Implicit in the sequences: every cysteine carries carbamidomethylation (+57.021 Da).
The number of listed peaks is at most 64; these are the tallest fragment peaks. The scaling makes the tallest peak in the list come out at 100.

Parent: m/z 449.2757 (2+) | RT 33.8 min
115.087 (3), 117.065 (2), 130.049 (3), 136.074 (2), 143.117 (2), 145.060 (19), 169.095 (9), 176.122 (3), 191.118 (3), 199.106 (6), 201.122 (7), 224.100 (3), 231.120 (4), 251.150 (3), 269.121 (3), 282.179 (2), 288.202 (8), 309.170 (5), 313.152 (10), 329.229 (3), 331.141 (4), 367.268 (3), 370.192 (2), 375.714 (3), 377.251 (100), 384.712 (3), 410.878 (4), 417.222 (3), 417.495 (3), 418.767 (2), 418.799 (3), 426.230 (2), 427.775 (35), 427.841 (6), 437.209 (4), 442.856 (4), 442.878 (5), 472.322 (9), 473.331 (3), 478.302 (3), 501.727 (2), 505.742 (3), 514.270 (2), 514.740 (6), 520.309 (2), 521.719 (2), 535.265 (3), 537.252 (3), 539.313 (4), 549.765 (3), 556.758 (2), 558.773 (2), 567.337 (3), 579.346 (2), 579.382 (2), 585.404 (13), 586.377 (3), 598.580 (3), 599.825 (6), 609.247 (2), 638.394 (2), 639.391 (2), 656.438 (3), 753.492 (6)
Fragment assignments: y2 +LR = 288.202 | y4 +IA = 472.322 | y5 +L = 585.404 | y6 +A = 656.438 | y7 +P = 753.492 | y7²⁺ = 377.251 | b1 +(+43.01)-T = 145.060 | b3 +PA = 313.152 | b4 +L = 426.230 | b5 +I = 539.313 | b2-H2O = 224.100 | a1 = 117.065 | internal PA = 169.095 | internal PAL = 282.179 | internal PALIAL = 579.382
Suggested sequence: (+43.01)-TPALIALR [0.90]
Error: -8.4 ppm
Intensity explained: 50%
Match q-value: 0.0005
Order not fixed by the main ion series: L7-R8

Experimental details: Source organism: Homo sapiens. Sample conditions: strain: HepaRG; material: differentiated HepaRG cells. The protease here was trypsin. Instrument = 6550 iFunnel Q-TOF LC/MS.